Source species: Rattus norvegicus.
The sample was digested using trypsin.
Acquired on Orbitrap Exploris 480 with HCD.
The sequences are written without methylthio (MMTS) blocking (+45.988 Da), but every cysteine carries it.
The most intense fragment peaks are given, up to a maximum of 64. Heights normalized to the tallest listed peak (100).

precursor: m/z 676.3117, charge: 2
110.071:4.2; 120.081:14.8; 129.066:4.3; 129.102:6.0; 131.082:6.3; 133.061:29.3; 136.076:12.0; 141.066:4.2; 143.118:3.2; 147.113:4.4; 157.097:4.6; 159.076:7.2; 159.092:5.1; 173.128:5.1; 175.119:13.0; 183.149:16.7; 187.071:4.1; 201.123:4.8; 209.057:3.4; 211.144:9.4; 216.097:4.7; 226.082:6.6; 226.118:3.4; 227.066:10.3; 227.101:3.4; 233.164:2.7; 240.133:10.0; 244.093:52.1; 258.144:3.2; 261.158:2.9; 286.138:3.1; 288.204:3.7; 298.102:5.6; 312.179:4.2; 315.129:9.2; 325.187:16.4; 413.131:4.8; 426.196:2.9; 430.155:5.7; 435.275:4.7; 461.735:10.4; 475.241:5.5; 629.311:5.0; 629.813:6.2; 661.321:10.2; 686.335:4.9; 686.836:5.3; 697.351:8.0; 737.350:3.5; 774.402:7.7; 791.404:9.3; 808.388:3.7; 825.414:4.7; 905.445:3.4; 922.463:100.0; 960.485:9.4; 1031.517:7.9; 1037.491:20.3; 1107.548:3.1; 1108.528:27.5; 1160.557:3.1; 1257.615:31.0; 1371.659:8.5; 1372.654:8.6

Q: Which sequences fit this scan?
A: DQADPQCLFLR
Confidence: 99%

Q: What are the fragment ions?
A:
y1 +R 175.119
y2 +L 288.204
y3 +F 435.275
y5 +CL 697.351
y6 +Q 825.414
y7 +P 922.463
y7²⁺ 461.735
y8 +D 1037.491
y9 +A 1108.528
b2 +DQ 244.093
b3 +A 315.129
b4 +D 430.155
y6-NH3 808.388
y7-NH3 905.445
b2-H2O 226.082
b2-NH3 227.066
b3-NH3 298.102
b4-NH3 413.131
a2 216.097
internal AD-CO 159.076
internal AD 187.071
internal PQ 226.118
internal LF-CO 233.164
internal LF 261.158
F immonium 120.081

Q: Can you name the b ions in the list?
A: b2, b3 and b4.

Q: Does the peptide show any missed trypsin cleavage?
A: Zero.